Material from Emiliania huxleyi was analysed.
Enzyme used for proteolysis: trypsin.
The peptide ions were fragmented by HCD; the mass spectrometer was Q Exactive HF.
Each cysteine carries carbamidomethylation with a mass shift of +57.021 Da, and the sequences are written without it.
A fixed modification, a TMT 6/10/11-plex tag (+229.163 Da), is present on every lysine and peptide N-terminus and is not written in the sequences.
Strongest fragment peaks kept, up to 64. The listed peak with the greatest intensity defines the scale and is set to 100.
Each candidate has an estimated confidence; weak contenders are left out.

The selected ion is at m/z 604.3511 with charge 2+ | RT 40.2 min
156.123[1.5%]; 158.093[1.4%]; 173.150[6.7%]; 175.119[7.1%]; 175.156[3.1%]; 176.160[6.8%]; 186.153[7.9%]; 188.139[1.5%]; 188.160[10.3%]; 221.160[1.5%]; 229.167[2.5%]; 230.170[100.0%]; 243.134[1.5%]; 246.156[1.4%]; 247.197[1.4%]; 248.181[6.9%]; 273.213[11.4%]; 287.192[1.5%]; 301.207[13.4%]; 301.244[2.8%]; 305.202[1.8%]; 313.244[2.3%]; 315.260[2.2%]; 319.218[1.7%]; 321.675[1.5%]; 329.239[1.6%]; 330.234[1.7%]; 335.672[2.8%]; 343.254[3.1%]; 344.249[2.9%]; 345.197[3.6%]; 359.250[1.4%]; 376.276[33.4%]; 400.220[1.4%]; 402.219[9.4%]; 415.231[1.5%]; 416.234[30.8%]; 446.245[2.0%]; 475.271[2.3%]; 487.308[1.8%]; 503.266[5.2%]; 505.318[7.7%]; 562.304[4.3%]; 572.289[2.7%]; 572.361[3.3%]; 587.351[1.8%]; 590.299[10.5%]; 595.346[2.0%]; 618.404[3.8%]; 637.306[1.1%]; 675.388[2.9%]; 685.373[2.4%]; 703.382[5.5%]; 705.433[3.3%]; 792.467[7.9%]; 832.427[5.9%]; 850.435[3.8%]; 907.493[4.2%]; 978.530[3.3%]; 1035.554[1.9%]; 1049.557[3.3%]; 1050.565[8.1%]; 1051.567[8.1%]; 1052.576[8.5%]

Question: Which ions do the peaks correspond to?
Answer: y1 +K at 376.276; y2 +E at 505.318; y3 +L at 618.404; y4 +S at 705.433; y5 +S at 792.467; y6 +D at 907.493; b1 +A at 301.207; b2 +D at 416.234; b3 +S at 503.266; b4 +S at 590.299; b5 +L at 703.382; b6 +E at 832.427; y1-NH3 at 359.250; y2-H2O at 487.308; b4-H2O at 572.289; b5-H2O at 685.373; a1 at 273.213; a3 at 475.271; a4 at 562.304; a5 at 675.388; prec-H2O^2+ at 595.346; tag ion at 230.170

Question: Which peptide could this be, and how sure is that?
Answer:
#1 ADSSLEK, probability 99%

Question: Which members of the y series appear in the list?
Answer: y1, y2, y3, y4, y5 and y6.

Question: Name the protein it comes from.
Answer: acetyl-CoA C-acyltransferase (EHUX00137_LOCUS45, A0A6V2KHM1), residues 269 to 275; it is shared, with other genes numbering 2.